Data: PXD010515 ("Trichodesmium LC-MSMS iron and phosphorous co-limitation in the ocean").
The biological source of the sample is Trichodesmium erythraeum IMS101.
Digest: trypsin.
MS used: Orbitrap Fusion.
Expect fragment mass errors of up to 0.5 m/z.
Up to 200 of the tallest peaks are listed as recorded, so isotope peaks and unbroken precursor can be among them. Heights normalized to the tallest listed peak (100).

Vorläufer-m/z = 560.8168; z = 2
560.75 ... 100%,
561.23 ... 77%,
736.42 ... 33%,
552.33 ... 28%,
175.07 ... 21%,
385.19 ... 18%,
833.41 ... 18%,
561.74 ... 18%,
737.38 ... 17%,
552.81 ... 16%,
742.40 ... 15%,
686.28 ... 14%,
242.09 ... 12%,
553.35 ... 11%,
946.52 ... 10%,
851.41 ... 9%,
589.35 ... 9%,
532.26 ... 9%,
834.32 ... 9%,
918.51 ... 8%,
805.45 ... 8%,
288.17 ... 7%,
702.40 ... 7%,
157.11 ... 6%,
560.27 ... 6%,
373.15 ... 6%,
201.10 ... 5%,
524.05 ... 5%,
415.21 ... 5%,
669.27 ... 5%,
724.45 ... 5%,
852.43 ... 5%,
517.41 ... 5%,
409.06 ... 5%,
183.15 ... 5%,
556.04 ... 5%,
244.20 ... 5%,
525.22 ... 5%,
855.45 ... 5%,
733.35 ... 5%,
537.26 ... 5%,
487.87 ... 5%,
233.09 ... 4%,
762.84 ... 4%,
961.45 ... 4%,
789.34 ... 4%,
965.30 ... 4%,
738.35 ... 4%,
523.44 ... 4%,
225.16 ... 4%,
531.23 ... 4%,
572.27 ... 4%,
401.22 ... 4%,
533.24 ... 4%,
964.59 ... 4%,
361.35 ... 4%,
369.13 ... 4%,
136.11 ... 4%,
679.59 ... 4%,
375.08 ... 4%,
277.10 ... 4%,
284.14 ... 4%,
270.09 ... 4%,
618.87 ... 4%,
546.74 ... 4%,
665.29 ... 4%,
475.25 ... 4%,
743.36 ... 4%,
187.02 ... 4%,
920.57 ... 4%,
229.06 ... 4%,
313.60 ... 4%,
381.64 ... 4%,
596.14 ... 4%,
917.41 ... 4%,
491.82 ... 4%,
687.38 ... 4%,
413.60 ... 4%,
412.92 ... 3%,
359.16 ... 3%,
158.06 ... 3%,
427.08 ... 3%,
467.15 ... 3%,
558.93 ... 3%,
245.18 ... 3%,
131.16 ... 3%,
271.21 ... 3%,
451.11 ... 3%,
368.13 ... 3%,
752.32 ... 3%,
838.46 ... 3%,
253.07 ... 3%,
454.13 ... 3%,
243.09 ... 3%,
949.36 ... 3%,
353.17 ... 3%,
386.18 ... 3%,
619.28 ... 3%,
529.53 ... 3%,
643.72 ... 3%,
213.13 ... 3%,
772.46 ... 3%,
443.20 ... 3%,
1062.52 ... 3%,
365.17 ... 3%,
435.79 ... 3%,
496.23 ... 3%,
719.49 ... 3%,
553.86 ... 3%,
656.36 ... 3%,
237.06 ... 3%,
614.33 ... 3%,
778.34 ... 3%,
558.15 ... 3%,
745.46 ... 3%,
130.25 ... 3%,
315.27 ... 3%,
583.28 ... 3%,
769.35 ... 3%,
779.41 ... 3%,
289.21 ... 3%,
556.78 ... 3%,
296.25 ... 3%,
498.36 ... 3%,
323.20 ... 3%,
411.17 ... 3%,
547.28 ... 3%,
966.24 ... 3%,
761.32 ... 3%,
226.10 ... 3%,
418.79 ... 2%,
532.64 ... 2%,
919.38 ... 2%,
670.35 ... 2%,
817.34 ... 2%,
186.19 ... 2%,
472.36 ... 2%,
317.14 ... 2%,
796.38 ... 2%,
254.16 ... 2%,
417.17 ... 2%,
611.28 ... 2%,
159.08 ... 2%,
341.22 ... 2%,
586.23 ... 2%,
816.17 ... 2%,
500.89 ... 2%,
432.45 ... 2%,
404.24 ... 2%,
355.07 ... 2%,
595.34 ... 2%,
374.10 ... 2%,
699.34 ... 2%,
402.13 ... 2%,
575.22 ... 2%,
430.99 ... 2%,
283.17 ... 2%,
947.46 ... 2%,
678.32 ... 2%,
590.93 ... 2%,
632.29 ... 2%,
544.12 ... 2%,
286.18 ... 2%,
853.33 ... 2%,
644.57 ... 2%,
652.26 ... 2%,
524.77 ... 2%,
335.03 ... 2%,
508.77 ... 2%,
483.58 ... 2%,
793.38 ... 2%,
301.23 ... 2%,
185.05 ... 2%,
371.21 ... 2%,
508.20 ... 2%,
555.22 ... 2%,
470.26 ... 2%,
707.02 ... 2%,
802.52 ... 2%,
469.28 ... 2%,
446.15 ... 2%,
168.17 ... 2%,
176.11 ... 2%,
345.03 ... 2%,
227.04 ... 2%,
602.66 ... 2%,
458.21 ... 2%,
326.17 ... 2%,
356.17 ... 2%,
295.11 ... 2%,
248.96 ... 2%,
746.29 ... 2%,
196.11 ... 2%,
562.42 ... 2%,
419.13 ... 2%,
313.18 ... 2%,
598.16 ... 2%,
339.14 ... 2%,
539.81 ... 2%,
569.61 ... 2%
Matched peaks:
m/z 175.07: y1+
m/z 288.17: y2+
m/z 589.35: y5+
m/z 736.42: y6+
m/z 851.41: y7+
m/z 964.59: y8+
m/z 270.09: b2+
m/z 385.19: b3+
m/z 532.26: b4+
m/z 686.28: b6+
m/z 833.41: b7+
m/z 946.52: b8+
m/z 157.11: y1-H2O+
m/z 475.25: y4-NH3+
m/z 572.27: y5-NH3+
m/z 253.07: b2-NH3+
m/z 368.13: b3-NH3+
m/z 611.28: b5-H2O+
m/z 669.27: b6-NH3+
m/z 242.09: a2+
m/z 386.18: b3+ M+1
m/z 670.35: b6-NH3+ M+1
m/z 687.38: b6+ M+1
m/z 737.38: y6+ M+1
m/z 834.32: b7+ M+1
m/z 852.43: y7+ M+1
Assignment: RIDFPGFLR
Certainty: 99%
Modified residues: none
Elemental formula: C53H81N15O12
Theoretical neutral mass: 1119.6189 Da
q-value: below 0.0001
Source protein: DNA topoisomerase 1 (topA, Q11AC4)
Species: Trichodesmium erythraeum
Order not shown by the fragments: P5-G6